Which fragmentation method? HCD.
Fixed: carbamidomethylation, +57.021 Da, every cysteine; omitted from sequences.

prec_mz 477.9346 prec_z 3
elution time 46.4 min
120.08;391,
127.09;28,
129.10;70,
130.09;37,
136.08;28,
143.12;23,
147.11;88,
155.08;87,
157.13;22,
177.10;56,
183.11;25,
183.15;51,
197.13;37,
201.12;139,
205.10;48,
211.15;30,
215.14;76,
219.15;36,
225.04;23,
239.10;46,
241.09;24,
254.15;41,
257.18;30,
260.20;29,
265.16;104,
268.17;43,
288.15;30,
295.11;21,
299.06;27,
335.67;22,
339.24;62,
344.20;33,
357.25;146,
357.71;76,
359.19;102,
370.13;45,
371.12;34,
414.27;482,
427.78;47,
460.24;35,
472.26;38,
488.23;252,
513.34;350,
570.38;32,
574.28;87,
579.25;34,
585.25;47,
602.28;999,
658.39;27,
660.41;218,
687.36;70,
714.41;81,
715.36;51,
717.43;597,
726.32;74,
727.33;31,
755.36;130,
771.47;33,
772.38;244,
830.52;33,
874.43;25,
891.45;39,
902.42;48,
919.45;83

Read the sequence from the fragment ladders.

Taking the precursor at m/z 477.9346 with its charge of 3+, we get a neutral mass of 1430.782 Da.

y-ion ladder, read starting at the C-terminus, from H2O plus a proton (19.018):
y1 147.11: +128.09 = K
y2 260.20: +113.09 = L/I
y3 357.25: +97.05 = P
y4 414.27: +57.02 = G
y5 513.34: +99.07 = V
y6 660.41: +147.07 = F
y7 717.43: +57.02 = G
y8 830.52: +113.09 = L/I
The last y ion falls 601.27 short of MH+, which corresponds to an unassigned stretch

We read the b series from the N-terminus, starting from a proton (1.007):
b2 288.15: +287.14 = a gap that could be M + R, or T + W
b3 359.19: +71.04 = A
b4 488.23: +129.04 = E
b5 602.28: +114.05 = N
b6 715.36: +113.08 = L/I
b7 772.38: +57.02 = G
b8 919.45: +147.07 = F

The steps fix [gap 287.14]AENLGFVGPLK, where a mass stands for residues that they leave open. I and L are not distinguished.

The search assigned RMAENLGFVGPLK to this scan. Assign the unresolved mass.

287.14 Da is RM, whose residues add up to 287.142.
Its calculated mass is 1430.770 Da, and the precursor gives 1430.782.

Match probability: 99%
Fragment matches: 602.28 [b5]; 717.43 [y7]; 414.27 [y4]; 120.08 [imm. F]; 513.34 [y5]; 488.23 [b4]; 772.38 [b7]; 660.41 [y6]; 357.25 [y3]; 755.36 [b7-17]; 359.19 [b3]; 147.11 [y1]; 574.28 [a5]; 155.08 [internal GP]; 919.45 [b8]; 129.10 [y1-18]; 687.36 [a6]; 339.24 [y3-18]; 177.10 [internal GF-28]; 183.15 [internal PL-28]; 715.36 [b6]; 902.42 [b8-17]; 205.10 [internal GF]; 585.25 [b5-17]; 268.17 [internal GPL]; 254.15 [internal VGP]; 891.45 [a8]; 472.26 [precursor-17^3+]; 130.09 [y1-17]; 460.24 [a4]; 830.52 [y8]; 288.15 [b2]; 211.15 [internal PL]; 257.18 [y5^2+]; 260.20 [y2]; 127.09 [internal GP-28]